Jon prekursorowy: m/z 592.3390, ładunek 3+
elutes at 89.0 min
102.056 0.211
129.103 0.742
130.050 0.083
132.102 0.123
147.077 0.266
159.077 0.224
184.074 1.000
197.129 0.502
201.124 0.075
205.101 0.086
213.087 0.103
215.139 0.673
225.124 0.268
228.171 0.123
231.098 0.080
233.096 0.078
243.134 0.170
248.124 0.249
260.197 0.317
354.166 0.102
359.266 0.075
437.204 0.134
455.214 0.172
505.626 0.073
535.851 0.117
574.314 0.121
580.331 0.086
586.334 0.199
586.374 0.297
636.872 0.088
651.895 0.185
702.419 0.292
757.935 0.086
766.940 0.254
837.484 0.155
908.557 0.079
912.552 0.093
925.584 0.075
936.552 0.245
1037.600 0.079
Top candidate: ELETMTGEKVKAVVKL
P(correct): 99%
Not ruled out: none
PTMs: none
Calculated mass: 1773.9910 Da
Backbone bonds with an ion: 8 of 15
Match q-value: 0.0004
Source protein: Fatty acid-binding protein, liver (Fabp1, P12710)
Organism: Mus musculus
Explained peaks:
* 102.056 = a1
* 132.102 = y1
* 159.077 = internal-TG
* 205.101 = internal-TM-28
* 213.087 = internal-ET-18
* 215.139 = a2
* 225.124 = b2-18
* 228.171 = internal-KV
* 231.098 = internal-ET
* 233.096 = internal-TM
* 243.134 = b2
* 260.197 = y2
* 354.166 = b3-18
* 359.266 = y3
* 455.214 = b4-18
* 535.851 = y10^2
* 586.334 = parent-18^3
* 586.374 = y11^2
* 651.895 = y12^2
* 702.419 = y13^2
* 757.935 = y14-18^2
* 766.940 = y14^2

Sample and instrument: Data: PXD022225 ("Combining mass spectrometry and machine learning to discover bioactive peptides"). The sample originates from Mus musculus. No protease was added before measurement. Frag. method: HCD.